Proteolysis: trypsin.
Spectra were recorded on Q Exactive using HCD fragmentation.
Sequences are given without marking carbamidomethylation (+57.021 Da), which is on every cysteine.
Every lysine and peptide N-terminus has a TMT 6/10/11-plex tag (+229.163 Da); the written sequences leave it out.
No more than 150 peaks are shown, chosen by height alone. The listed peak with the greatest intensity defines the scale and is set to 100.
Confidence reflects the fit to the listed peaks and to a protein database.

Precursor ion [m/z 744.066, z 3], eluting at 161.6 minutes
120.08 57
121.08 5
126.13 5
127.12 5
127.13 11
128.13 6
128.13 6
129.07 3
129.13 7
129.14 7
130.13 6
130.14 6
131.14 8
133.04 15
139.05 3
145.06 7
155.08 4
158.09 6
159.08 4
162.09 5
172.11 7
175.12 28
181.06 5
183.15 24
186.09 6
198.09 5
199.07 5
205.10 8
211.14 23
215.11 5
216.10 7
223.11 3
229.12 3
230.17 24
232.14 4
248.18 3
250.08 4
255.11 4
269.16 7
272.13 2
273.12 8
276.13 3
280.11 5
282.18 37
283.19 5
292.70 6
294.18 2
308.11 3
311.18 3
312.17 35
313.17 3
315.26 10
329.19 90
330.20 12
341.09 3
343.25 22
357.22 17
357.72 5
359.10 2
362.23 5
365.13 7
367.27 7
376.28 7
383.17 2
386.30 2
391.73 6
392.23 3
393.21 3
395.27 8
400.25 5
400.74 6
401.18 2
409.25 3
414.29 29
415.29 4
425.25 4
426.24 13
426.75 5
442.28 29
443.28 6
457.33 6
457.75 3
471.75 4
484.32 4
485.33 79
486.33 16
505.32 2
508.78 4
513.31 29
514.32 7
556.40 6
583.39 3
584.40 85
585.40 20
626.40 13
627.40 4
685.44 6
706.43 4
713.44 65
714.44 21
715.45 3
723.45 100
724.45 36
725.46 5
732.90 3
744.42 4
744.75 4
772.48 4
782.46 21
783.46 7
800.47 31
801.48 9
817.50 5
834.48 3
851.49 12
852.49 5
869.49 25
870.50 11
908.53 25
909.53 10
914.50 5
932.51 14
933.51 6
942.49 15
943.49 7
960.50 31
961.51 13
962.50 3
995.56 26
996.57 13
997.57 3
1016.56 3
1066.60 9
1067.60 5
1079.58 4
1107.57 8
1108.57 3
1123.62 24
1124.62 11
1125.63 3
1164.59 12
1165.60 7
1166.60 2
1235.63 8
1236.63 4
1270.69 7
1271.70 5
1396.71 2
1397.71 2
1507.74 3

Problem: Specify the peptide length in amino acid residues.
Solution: It has 20 residues.

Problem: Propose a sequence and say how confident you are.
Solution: IAAVESCFGASGQPLALPGR [very strong, 99%]

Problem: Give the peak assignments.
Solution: y1 (175.12), y2 (232.14), y3 (329.19), y4 (442.28), y5 (513.31), y6 (626.40), y7 (723.45), y7 2+ (362.23), y9 (908.53), y10 (995.56), y11 (1066.60), y12 (1123.62), y13 (1270.69), b1 (343.25), b2 (414.29), b3 (485.33), b4 (584.40), b5 (713.44), b6 (800.47), b7 (960.50), b8 (1107.57), b9 (1164.59), b10 (1235.63), b13 (1507.74), y1-NH3 (158.09), y2-NH3 (215.11), y3-H2O (311.18), y3-NH3 (312.17), y4-NH3 (425.25), y7-NH3 (706.43), y8-NH3 (834.48), b6-H2O (782.46), b7-H2O (942.49), a1 (315.26), a2 (386.30), a3 (457.33), a4 (556.40), a5 (685.44), a6 (772.48), a7 (932.51), a8 (1079.58), internal GA (129.07), internal SG (145.06), internal PG (155.08), internal AS (159.08), internal PL-CO (183.15), internal GQ (186.09), internal GAS-H2O (198.09), internal FG (205.10), internal PL (211.14), internal GAS (216.10), internal VE (229.12), internal SGQ-H2O (255.11), internal SGQ (273.12), internal FGA (276.13), internal CF-CO (280.11), internal PLA (282.18), internal CF (308.11), internal CFG (365.13), internal PLAL (395.27), imm F (120.08), imm C(cam) (133.04), tag ion (230.17), reporter (126.13), reporter (127.12), reporter (127.13), reporter (128.13), reporter (128.13), reporter (129.13), reporter (129.14), reporter (130.13), reporter (130.14), reporter (131.14), imm F 13C (121.08), internal PLA 13C (283.19), y3-NH3 13C (313.17), y3 13C (330.20), b2 13C (415.29), y4 13C (443.28), b3 13C (486.33), y5 13C (514.32), b4 13C (585.40), y6 13C (627.40), b5 13C (714.44), b5 13C2 (715.45), y7 13C (724.45), y7 13C2 (725.46), b6-H2O 13C (783.46), b6 13C (801.48), y9 13C (909.53), a7 13C (933.51), b7-H2O 13C (943.49), b7 13C (961.51), b7 13C2 (962.50), y10 13C (996.57), y10 13C2 (997.57), y11 13C (1067.60), b8 13C (1108.57), y12 13C (1124.62), y12 13C2 (1125.63), b9 13C (1165.60), b9 13C2 (1166.60), b10 13C (1236.63), y13 13C (1271.70)

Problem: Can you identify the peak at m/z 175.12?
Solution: The m/z 175.12 peak is y1, meaning the last residue (R), charge 1+.

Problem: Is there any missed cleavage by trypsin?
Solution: Count: 0.